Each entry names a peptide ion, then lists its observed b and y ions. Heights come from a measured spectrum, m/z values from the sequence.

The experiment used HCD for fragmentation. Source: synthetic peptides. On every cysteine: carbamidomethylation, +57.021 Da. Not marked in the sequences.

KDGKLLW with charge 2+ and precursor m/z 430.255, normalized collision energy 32
205.097/999 y1
301.151/345 b3
318.181/178 y2
429.246/190 b4
542.330/214 b5
616.382/202 y5
655.414/262 b6
731.409/274 y6

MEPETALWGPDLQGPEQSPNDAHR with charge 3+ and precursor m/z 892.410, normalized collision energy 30
175.119/280 y1
261.090/380 b2
312.178/170 y2
358.143/20 b3
383.215/450 y3
398.688/50 y7²⁺
487.186/20 b4
498.242/70 y4
575.765/240 y10²⁺
604.276/370 y11²⁺
612.285/60 y5
668.305/50 y12²⁺
709.338/919 y6
724.847/180 y13²⁺
772.355/100 b7
796.370/709 y7
830.887/410 y15²⁺
859.398/979 y16²⁺
924.428/300 y8
952.438/719 y17²⁺
958.434/90 b8
1008.980/160 y18²⁺
1044.498/130 y19²⁺
1053.471/100 y9
1095.022/220 y20²⁺
1150.524/490 y10
1159.543/20 y21²⁺
1207.545/999 y11
1208.070/250 y22²⁺
1335.604/180 y12
1448.688/70 y13
1660.767/60 y15
1717.789/100 y16

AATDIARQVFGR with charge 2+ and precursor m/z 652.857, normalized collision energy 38
143.081/290 b2
175.119/260 y1
232.140/110 y2
244.129/90 b3
359.156/220 b4
379.209/140 y3
381.722/20 y6²⁺
414.222/20 b8²⁺
417.241/70 y7²⁺
472.240/50 b5
473.783/999 y8²⁺
478.277/120 y4
531.296/90 y9²⁺
543.277/20 b6
581.820/50 y10²⁺
606.336/220 y5
617.339/50 y11²⁺
699.378/80 b7
827.437/100 b8
833.474/10 y7
926.505/80 b9
1073.574/50 b10
1130.595/80 b11

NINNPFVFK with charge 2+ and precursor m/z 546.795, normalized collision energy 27
147.113/50 y1
228.134/260 b2
294.181/110 y2
342.177/40 b3
393.250/40 y3
456.220/30 b4
489.774/40 y8²⁺
540.318/10 y4
637.371/220 y5
700.341/10 b6
751.414/160 y6
799.410/20 b7
865.457/999 y7
978.541/20 y8

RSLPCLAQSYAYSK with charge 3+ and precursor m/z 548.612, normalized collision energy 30
147.113/80 y1
227.642/100 b4²⁺
234.145/180 y2
244.140/20 b2
307.658/220 b5²⁺
357.224/410 b3
364.200/130 b6²⁺
397.208/200 y3
399.718/80 b7²⁺
423.703/20 y7²⁺
454.277/30 b4
459.222/10 y8²⁺
463.747/10 b8²⁺
468.245/190 y4
507.263/30 b9²⁺
614.308/999 b5
631.309/180 y5
644.306/20 y11²⁺
718.341/450 y6
727.392/480 b6
749.361/10 b13²⁺
798.429/210 b7
846.399/390 y7
917.436/260 y8
926.488/30 b8
1013.520/30 b9
1030.520/50 y9

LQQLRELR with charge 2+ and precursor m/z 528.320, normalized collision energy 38
175.119/999 y1
288.203/370 y2
384.722/30 b6²⁺
417.246/60 y3
471.778/70 y7²⁺
639.394/150 b5
768.436/519 b6
881.520/110 b7

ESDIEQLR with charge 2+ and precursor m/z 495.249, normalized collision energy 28
175.119/110 y1
217.082/40 b2
288.203/150 y2
329.698/60 y5²⁺
332.109/60 b3
387.211/10 y6²⁺
416.262/350 y3
545.304/999 y4
658.388/150 y5
773.415/190 y6
860.447/50 y7